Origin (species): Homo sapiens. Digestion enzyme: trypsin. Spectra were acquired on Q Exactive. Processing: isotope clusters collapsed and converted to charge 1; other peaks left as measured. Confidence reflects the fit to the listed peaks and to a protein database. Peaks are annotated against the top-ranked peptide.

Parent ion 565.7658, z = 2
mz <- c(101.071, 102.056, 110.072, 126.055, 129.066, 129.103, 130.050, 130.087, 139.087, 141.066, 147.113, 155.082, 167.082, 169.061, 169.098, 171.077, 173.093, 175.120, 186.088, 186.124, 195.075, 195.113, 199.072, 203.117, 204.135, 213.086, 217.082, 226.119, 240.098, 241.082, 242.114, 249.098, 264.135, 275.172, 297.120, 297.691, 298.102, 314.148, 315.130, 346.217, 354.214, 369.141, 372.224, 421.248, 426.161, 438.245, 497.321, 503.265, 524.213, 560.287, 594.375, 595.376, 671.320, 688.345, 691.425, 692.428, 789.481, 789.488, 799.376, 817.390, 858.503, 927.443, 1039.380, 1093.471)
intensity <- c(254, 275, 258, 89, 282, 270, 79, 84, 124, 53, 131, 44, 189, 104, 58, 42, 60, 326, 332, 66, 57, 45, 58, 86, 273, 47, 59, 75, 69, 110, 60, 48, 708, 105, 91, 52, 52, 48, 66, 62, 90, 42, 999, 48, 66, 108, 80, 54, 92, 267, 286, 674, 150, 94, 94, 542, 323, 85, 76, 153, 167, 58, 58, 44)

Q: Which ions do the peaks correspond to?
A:
y1 +K	147.113
y2 +G	204.135
y3 +A	275.172
y4 +P	372.224
y5 +M	503.265
y6 +G	560.287
y7 +Q	688.345
y8 +E	817.390
b2 +GA	129.066
b3 +G	186.088
b4 +Q	314.148
y1-H2O	129.103
y1-NH3	130.087
y2-H2O	186.124
y4-H2O	354.214
y7-NH3	671.320
y8-H2O	799.376
y9-H2O	927.443
b4-NH3	297.120
b5-NH3	426.161
a2	101.071
internal PAG	226.119
internal GQE	315.130
E immonium	102.056

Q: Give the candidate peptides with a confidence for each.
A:
- GAGQEQGMPAGK [0.99]